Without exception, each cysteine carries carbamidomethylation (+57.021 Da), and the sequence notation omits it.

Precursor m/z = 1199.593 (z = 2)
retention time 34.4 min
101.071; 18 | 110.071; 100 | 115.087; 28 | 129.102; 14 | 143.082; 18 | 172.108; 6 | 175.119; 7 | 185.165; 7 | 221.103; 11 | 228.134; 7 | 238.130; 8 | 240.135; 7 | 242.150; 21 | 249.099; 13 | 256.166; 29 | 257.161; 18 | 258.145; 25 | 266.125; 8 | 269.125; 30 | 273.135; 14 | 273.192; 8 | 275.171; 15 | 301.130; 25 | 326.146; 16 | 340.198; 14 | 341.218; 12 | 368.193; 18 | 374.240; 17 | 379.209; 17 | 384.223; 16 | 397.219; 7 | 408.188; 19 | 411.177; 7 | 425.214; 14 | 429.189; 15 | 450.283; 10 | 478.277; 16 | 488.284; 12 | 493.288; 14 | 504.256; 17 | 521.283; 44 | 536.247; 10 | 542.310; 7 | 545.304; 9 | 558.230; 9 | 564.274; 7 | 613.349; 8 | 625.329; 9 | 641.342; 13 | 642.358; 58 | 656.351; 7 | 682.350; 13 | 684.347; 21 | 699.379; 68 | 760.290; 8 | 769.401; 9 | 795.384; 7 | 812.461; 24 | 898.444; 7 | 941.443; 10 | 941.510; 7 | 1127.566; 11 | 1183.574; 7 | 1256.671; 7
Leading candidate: [Carbamyl]-VLQHYQESDKGEELGPGNVQK, probability 99%
Mods: carbamylation on the N-terminus; Elemental formula: C102H160N30O37; Calculated mass: 2397.1561 Da; Share of listed intensity explained: 77%; Cleavages seen: 15 of 20; Source protein: Mitochondrial carrier homolog 2 (MTCH2, Q9Y6C9); Residues: 91-111; Organism: Homo sapiens; Measured neutral mass: 2397.171 Da; Residues whose order the peaks leave open: Q6-E7, S8-K10, G11-E12, Q20-K21
Fragment ions:
- 101.071: imm. Q
- 110.071: imm. H
- 115.087: a1
- 129.102: y1-H2O
- 143.082: b1
- 228.134: VQ internal
- 238.130: QH-CO internal
- 242.150: LQ internal
- 256.166: b2
- 257.161: y2-H2O
- 258.145: y2-NH3
- 266.125: QH internal
- 269.125: PGN internal
- 273.135: HY-CO internal
- 275.171: y2
- 301.130: HY internal
- 326.146: GPGN internal
- 368.193: PGNV internal
- 374.240: y3
- 379.209: LQH internal
- 384.223: b3
- 429.189: QHY internal
- 488.284: y4
- 493.288: a4
- 504.256: b4-NH3
- 521.283: b4
- 545.304: y5
- 558.230: HYQE internal
- 625.329: y6-NH3
- 642.358: y6
- 656.351: a5
- 682.350: y7-NH3
- 684.347: b5
- 699.379: y7
- 795.384: b6-NH3
- 812.461: y8
- 941.443: b7
- 941.510: y9
- 1127.566: y11

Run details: The analysed material came from Homo sapiens. Protein cleavage by trypsin. For these spectra the fragmentation method was HCD.